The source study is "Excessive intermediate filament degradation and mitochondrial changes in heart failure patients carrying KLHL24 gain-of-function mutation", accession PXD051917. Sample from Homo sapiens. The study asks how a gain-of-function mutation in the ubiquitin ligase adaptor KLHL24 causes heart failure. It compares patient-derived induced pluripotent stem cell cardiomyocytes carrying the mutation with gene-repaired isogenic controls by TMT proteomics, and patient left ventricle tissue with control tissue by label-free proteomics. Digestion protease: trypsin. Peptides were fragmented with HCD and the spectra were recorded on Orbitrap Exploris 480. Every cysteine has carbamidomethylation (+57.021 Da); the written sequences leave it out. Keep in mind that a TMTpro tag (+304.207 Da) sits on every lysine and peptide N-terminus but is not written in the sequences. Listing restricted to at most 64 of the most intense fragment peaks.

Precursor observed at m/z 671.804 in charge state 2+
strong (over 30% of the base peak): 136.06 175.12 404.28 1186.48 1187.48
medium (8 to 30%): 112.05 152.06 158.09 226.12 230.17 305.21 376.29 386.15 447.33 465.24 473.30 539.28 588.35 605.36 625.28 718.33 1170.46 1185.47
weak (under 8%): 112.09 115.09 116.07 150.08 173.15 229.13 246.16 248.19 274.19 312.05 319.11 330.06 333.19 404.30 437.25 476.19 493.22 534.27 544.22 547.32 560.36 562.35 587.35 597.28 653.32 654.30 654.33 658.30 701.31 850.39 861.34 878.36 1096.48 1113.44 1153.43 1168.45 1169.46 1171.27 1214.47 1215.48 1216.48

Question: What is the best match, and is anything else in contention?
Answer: CCPQCSAR, probability 0.99

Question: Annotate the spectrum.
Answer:
y1: 175.12
b2: 625.28
y6: 718.33
whole tag: 305.21
b1: 465.24
y1-NH3: 158.09
y6-NH3: 701.31
y7: 878.36
a2: 597.28
R-NH3 immonium: 112.09
y4: 493.22
y2: 246.16
y4-NH3: 476.19
a1: 437.25
b4: 850.39
y3: 333.19
y2-NH3: 229.13
y7-NH3: 861.34

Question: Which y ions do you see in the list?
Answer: y1, y2, y3, y4, y6 and y7.